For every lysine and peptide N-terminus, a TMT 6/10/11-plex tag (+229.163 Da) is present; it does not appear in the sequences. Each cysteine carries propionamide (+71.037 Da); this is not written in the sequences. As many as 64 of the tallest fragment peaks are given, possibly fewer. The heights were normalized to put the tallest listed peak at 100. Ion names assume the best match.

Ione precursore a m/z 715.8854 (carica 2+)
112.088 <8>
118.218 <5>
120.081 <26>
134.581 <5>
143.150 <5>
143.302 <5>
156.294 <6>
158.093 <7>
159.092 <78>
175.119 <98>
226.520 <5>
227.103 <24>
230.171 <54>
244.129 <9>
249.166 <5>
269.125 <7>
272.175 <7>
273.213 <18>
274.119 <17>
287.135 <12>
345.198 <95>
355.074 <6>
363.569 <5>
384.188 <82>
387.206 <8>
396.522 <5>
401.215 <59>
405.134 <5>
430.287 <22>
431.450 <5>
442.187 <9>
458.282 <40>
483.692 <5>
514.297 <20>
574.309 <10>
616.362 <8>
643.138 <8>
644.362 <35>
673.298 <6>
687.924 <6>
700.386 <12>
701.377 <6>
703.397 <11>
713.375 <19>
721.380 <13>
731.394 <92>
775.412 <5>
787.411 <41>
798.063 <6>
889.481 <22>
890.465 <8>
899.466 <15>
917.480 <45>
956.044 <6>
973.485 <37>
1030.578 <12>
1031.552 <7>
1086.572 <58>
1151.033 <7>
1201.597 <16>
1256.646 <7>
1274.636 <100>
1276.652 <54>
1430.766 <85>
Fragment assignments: y1 +R = 175.12; y3 +PE = 401.22; y4 +I = 514.30; y6 +SW = 787.41; y7 +W = 973.49; y8 +I = 1086.57; b1 +D = 345.20; b2 +I = 458.28; b3 +W = 644.36; b4 +S = 731.39; b5 +W = 917.48; b8 +IPE = 1256.65; y1-NH3 = 158.09; y2-NH3 = 287.14; y3-NH3 = 384.19; b5-H2O = 899.47; a2 = 430.29; a3 = 616.36; a4 = 703.40; a5 = 889.48; p = 1430.77; internal PE = 227.10; internal WS = 274.12; internal IWS = 387.21; R-NH3 immonium = 112.09; W immonium = 159.09; whole tag = 230.17
ID: DIWSWIPER (99%)
PTMs: only the fixed ones; Elemental formula: C65[13C]4H100N15[15N]O17; Precursor error: +0.4 ppm; Explained intensity: 71%; Cleavages seen: 7 of 8; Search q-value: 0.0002; From protein: TBC1 domain family member 24 (Tbc1d24, Q3UUG6); Position in protein: 352-360; Residues the ladder does not order: P7-E8

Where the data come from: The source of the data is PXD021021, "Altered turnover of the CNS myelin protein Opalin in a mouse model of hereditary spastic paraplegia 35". Species: Mus musculus. Experimental condition: material: brain myelin; mixed conditions: wild type and FA2H knockout at 6, 13 and 17 months. The digest was prepared with trypsin. Mass spectrometer used: LTQ Orbitrap Velos. The software merged each recognised isotope cluster into one peak at charge 1.